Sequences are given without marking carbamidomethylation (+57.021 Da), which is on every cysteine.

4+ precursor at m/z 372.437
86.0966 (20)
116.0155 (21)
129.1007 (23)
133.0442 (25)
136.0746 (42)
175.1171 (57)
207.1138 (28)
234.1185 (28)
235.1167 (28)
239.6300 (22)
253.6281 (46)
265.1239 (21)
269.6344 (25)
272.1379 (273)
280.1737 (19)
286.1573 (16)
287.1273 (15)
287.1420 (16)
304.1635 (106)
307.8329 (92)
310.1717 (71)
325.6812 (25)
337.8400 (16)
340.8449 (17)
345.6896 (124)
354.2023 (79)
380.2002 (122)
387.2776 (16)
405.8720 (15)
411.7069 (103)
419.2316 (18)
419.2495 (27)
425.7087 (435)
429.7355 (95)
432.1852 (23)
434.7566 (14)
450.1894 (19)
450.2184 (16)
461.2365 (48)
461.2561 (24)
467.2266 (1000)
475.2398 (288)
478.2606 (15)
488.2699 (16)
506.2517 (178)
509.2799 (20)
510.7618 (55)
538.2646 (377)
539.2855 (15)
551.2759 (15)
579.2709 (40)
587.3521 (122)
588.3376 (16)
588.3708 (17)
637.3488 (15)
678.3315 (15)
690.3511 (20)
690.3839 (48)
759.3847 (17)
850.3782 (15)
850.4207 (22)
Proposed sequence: RDPHLACVAYER
How sure: confident
Close rivals: none in contention
Mods: only the fixed ones
Chemical formula: C63H99N21O19S
Cleavages seen: 9 of 11
Order not shown by the fragments: R1-D2, P3-H4
Peak annotations:
86.0966 (20) imm. L/I
116.0155 (21) ?
129.1007 (23) ?
133.0442 (25) imm. C(cam)
136.0746 (42) imm. Y
175.1171 (57) y1
207.1138 (28) b5 3+
234.1185 (28) y3 2+
235.1167 (28) ?
239.6300 (22) ?
253.6281 (46) b4 2+
265.1239 (21) ?
269.6344 (25) y4 2+
272.1379 (273) b2
280.1737 (19) ?
286.1573 (16) y2-H2O
287.1273 (15) ?
287.1420 (16) y2-NH3
304.1635 (106) y2
307.8329 (92) ?
310.1717 (71) b5 2+
325.6812 (25) ?
337.8400 (16) ?
340.8449 (17) b9 3+
345.6896 (124) b6 2+
354.2023 (79) ?
380.2002 (122) ?
387.2776 (16) ?
405.8720 (15) y10 3+
411.7069 (103) ?
419.2316 (18) ?
419.2495 (27) ?
425.7087 (435) b7 2+
429.7355 (95) ?
432.1852 (23) ?
434.7566 (14) ?
450.1894 (19) ?
450.2184 (16) ?
461.2365 (48) ?
461.2561 (24) ?
467.2266 (1000) y3
475.2398 (288) b8 2+
478.2606 (15) ?
488.2699 (16) ?
506.2517 (178) b4
509.2799 (20) ?
510.7618 (55) b9 2+
538.2646 (377) y4
539.2855 (15) ?
551.2759 (15) ?
579.2709 (40) internal PHLAC
587.3521 (122) ?
588.3376 (16) ?
588.3708 (17) ?
637.3488 (15) ?
678.3315 (15) ?
690.3511 (20) ?
690.3839 (48) b6
759.3847 (17) ?
850.3782 (15) y7-H2O
850.4207 (22) b7

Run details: Species: Homo sapiens. Protease for the digest: trypsin. MS instrument: TripleTOF 5600.